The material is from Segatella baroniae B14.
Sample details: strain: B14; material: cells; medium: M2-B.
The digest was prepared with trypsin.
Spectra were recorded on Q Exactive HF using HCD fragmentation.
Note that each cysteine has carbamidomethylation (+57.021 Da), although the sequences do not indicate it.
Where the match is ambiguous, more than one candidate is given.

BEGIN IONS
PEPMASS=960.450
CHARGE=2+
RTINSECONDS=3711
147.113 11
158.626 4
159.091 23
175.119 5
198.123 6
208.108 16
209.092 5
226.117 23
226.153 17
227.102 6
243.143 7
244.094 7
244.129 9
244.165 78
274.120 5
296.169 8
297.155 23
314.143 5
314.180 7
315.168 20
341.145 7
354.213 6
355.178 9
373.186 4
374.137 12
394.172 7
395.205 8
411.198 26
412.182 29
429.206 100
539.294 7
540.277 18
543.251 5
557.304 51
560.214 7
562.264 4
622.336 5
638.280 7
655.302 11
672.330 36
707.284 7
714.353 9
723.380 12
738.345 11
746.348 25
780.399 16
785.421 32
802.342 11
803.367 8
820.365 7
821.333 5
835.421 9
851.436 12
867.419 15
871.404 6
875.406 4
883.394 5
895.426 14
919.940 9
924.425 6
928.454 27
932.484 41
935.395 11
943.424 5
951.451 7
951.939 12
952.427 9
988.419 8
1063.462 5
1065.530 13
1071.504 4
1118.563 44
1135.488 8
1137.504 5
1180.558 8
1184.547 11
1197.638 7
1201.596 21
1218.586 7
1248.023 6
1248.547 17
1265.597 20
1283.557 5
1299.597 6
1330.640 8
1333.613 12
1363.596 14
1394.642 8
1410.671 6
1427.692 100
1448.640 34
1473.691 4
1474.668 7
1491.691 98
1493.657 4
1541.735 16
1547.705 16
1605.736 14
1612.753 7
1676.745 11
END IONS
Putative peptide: ADKNPEM(ox)WFLDQGQPK
Probability: 99%
Alternatives: n/a
Modified residues: oxidation on M7
Molecular formula: C85H126N22O27S
Monoisotopic mass: 1918.8883 Da
Cleavages seen: 12 of 15
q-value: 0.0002
Protein match: Exo-1,4-beta glucosidase (PBR_0352, D8DY03)
Protein's organism: Segatella baroniae
Observed mass: 1918.885 Da
Residues the ladder does not order: A1-D2, Q12-Q14
Marked peaks:
y1: 147.113
y2: 244.165
y5: 557.304
y6: 672.330
y7: 785.421
y8: 932.484
y9: 1118.563
y10: 1265.597
y11: 1394.642
y12: 1491.691
y12²⁺: 746.348
y13: 1605.736
y13²⁺: 803.367
y14²⁺: 867.419
b3: 315.168
b4: 429.206
b6: 655.302
b7: 802.342
b8: 988.419
b9: 1135.488
b11: 1363.596
b14: 1676.745
y2-H2O: 226.153
y3-H2O: 354.213
y5-NH3: 540.277
y10-CH4SO: 1201.596
y11-CH4SO: 1330.640
y12-CH4SO: 1427.692
y12-H2O: 1473.691
y12-NH3: 1474.668
y12-CH4SO²⁺: 714.353
y13-CH4SO: 1541.735
y14-CH4SO²⁺: 835.421
b3-H2O: 297.155
b4-H2O: 411.198
b4-NH3: 412.182
b6-NH3: 638.280
b7-CH4SO: 738.345
b8-CH4SO: 924.425
b11-CH4SO: 1299.597
prec-CH4SO²⁺: 928.454
prec-H2O²⁺: 951.451
prec-NH3²⁺: 951.939
internal-QP-CO: 198.123
internal-PE-H2O: 209.092
internal-QP: 226.117
internal-PE: 227.102
internal-KN: 243.143
internal-DQ: 244.094
internal-DK: 244.129
internal-QGQ: 314.143
internal-NPE: 341.145
internal-PEM(ox): 374.137
internal-PEM(ox)W: 560.214
internal-WFLD: 562.264
internal-PEM(ox)WF: 707.284
internal-PEM(ox)WFL: 820.365
imm(W): 159.091